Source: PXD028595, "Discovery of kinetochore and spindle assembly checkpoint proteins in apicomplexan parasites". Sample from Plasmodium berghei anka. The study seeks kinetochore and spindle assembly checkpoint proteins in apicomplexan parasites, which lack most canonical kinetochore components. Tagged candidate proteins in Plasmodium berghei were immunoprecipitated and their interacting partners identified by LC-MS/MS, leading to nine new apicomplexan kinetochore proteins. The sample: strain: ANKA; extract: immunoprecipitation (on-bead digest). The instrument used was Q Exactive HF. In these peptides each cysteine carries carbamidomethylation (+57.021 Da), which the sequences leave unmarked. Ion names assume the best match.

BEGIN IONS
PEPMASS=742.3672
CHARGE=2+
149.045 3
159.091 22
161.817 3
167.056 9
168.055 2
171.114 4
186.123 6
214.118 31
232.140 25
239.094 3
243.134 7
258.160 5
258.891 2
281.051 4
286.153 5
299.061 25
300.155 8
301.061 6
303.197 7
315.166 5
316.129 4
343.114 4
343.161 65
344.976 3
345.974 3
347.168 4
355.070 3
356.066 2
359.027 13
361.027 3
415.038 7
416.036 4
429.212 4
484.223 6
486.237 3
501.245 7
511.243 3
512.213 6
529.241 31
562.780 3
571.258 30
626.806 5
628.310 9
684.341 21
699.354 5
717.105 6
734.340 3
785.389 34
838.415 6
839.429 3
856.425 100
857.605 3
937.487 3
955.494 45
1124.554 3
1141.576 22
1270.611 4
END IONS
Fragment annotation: no assignments
Rank 1: no confident match